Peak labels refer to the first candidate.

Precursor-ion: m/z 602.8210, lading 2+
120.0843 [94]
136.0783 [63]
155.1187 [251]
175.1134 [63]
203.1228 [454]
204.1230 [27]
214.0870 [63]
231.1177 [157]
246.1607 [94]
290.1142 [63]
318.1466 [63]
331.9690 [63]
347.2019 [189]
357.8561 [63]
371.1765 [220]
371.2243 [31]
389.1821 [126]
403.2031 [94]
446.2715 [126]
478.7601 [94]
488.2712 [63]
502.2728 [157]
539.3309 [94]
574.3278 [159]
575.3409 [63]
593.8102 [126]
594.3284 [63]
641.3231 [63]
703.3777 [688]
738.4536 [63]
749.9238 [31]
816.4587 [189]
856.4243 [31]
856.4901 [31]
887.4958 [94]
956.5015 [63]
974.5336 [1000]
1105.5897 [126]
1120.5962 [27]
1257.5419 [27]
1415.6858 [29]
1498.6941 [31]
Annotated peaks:
246.1607: y2+ +AR
347.2019: y3+ +T
446.2715: y4+ +V
574.3278: y5+ +Q
703.3777: y6+ +E
816.4587: y7+ +I
887.4958: y8+ +A
974.5336: y9+ +S
231.1177: b2+ +VM
318.1466: b3+ +S
389.1821: b4+ +A
502.2728: b5+ +I
956.5015: y9-H2O+
478.7601: y9-H2O++
371.1765: b4-H2O+
203.1228: a2+
593.8102: precursor-H2O++
403.2031: int MSAI
Potential peptides:
1) VMSAIEQVTAR | 99%
Elemental formula: C50H89N15O17S
Calculated mass: 1203.6282 Da
Error: -0.6 ppm
Backbone bonds with an ion: 8 of 10
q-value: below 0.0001
Measured neutral mass: 1203.627 Da
Order not fixed by the main ion series: V1-M2, A10-R11

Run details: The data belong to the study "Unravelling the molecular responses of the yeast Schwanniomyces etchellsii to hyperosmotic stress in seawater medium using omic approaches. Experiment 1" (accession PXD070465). Sample details: organism: Schwanniomyces etchellsii; strain: CECT 11406; material: yeast cells. Proteins were cut into peptides with trypsin. Measurements were performed with TripleTOF 6600+ as the instrument.